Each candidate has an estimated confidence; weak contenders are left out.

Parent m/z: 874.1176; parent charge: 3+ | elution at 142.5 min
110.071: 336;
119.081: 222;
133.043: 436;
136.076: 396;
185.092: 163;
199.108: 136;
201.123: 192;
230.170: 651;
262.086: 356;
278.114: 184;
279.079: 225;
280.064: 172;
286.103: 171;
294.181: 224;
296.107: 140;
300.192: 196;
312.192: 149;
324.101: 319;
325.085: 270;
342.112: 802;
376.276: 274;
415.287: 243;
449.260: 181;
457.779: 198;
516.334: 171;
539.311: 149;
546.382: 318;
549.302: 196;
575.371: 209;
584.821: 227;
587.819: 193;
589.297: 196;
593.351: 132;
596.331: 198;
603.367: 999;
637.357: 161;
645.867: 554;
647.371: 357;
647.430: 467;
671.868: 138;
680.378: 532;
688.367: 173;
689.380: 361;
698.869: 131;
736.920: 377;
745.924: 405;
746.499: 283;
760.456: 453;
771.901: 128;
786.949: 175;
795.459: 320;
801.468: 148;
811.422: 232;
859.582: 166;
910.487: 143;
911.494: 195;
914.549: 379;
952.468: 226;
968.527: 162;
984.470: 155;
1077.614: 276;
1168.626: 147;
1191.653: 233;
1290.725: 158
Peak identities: 603.367 -> b4, 342.112 -> y2, 230.170 -> tag ion, 645.867 -> b10 2+, 680.378 -> b11-H2O 2+, 133.043 -> immonium C(cam), 745.924 -> b12 2+, 136.076 -> immonium Y, 914.549 -> b7, 736.920 -> b12-H2O 2+, 689.380 -> b11 2+, 262.086 -> int(TC(+57.02)), 795.459 -> b13 2+, 324.101 -> y2-H2O, 1077.614 -> b8, 415.287 -> int(GK(+229.16)), 1191.653 -> b9, 811.422 -> y20 3+, 294.181 -> int(PTL-H2O), 575.371 -> a4, 457.779 -> b7 2+, 596.331 -> b9 2+, 300.192 -> int(VSL), 589.297 -> int(PTLYN), 587.819 -> b9-NH3 2+, 201.123 -> int(SL), 278.114 -> int(YN), 786.949 -> b13-NH3 2+, 688.367 -> int(PTLYNV), 516.334 -> int(TGK(+229.16)), 637.357 -> b10-NH3 2+, 1290.725 -> b10, 539.311 -> b8 2+, 312.192 -> int(PTL), 801.468 -> b6, 199.108 -> int(PT)
Sequence: STGK(+229.16)PTLYNVSLVLSDTATTC(+57.02)Y [90%]
Modifications: a TMT 6/10/11-plex tag on K4 and carbamidomethylation on C21; Elemental formula: C112[13C]4H187N26[15N]O39S; Precursor error: +0.2 ppm; Matched intensity: 64%; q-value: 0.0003; Precursor neutral mass: 2619.331 Da

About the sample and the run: Source organism: Felis catus. Conditions of this sample: material: kidney medulla. The sample was digested using trypsin. The mass spectrometer was Orbitrap Fusion Lumos.